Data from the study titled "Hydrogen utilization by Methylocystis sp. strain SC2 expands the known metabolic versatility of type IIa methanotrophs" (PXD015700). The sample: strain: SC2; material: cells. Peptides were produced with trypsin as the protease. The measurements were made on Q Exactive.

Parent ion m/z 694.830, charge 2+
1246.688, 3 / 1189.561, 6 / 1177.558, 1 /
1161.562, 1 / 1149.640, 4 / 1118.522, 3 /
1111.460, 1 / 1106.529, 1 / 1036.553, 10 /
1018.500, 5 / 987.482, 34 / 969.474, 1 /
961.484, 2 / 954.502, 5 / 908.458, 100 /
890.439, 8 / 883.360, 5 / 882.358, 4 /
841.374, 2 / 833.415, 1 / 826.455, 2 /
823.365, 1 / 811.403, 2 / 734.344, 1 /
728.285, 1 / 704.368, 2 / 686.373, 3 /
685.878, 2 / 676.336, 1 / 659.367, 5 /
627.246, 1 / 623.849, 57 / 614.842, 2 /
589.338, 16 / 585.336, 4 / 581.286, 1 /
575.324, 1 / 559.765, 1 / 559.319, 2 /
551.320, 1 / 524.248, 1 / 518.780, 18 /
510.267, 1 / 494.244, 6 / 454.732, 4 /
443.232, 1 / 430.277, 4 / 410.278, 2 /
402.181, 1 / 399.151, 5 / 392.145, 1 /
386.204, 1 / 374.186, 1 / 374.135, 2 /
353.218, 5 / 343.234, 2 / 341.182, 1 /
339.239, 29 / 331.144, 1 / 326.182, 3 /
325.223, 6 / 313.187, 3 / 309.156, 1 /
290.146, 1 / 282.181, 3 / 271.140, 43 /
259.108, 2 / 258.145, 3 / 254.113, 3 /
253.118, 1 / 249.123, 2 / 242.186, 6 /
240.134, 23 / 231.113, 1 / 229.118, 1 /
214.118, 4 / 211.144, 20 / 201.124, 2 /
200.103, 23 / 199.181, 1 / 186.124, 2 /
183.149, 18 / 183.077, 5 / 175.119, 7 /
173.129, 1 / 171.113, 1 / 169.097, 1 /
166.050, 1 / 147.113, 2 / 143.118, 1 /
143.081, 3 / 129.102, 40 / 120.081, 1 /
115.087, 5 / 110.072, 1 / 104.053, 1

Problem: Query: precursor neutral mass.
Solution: 1387.645 Da. Working: subtract the proton mass 1.00728 from the m/z, then multiply by 2.

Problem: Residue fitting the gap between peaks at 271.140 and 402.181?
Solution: A difference of 131.041 is observed; it matches methionine (M), residue mass 131.040.

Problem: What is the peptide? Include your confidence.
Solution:
  AQAMPGEDPMTLK (0.99)

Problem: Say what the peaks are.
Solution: 271.140 (b3); 129.102 (y1-H2O); 987.482 (y9); 200.103 (b2); 589.338 (y5); 1189.561 (y11); 494.244 (y9++); 242.186 (y2-H2O); 183.077 (b2-NH3); 399.151 (internal PGED); 1118.522 (y10); 254.113 (b3-NH3); 343.234 (y3-H2O); 147.113 (y1); 704.368 (y6); 969.474 (y9-H2O); 1111.460 (b11-H2O); 374.186 (a4); 402.181 (b4); 104.053 (M immonium); 833.415 (y7); 331.144 (internal QAM); 627.246 (internal PGEDPM); 559.765 (y10++); 443.232 (internal PMTL)